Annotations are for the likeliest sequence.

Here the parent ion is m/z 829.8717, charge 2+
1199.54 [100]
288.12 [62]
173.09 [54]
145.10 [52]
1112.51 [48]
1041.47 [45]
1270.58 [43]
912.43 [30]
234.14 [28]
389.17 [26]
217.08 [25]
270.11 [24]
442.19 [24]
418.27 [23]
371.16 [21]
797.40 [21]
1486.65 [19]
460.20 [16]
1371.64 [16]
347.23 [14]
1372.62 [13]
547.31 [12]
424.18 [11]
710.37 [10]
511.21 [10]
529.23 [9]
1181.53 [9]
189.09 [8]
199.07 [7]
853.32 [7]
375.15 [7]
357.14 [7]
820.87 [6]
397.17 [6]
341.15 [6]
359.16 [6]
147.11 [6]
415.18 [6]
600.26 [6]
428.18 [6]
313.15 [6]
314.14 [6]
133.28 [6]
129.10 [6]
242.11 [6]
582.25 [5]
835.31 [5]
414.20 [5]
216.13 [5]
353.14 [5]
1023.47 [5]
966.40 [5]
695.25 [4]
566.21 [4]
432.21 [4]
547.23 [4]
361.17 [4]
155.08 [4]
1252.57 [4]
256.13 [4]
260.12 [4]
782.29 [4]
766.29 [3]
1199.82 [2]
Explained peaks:
y1: 147.11
y2: 234.14
y3: 347.23
y4: 418.27
y5: 547.31
y6: 710.37
y7: 797.40
y8: 912.43
y9: 1041.47
y10: 1112.51
y11: 1199.54
y12: 1270.58
y13: 1371.64
y14: 1486.65
b2: 173.09
b3: 288.12
b4: 389.17
b5: 460.20
b6: 547.23
y1-18: 129.10
y2-18: 216.13
y9-18: 1023.47
y11-18: 1181.53
y12-18: 1252.57
b2-18: 155.08
b3-18: 270.11
b4-18: 371.16
b5-18: 442.19
b6-18: 529.23
b7-18: 600.26
a2: 145.10
a3: 260.12
a4: 361.17
a5: 432.21
precursor-18^2: 820.87
DT-28 internal: 189.09
DT-18 internal: 199.07
DT internal: 217.08
ADTA internal: 359.16
DTAS internal: 375.15
Best match: TADTASAEDSYEALSK - firm
Elemental formula: C68H107N17O31
Monoisotopic mass: 1657.7319 Da
Precursor mass error: -1.8 ppm
Intensity explained: 85%
Bond coverage: 14 of 15
From protein: Chaperone protein ClpB (clpB, A1AY35)
Neutral mass: 1657.729 Da
Residues the ladder does not order: T1-A2

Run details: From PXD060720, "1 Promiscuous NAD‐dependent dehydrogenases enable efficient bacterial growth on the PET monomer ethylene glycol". Biological source: Paracoccus denitrificans SD1. Sample details: material: cells. The proteins were cleaved with trypsin. Mass spectrometer Orbitrap Exploris 480, fragmentation HCD.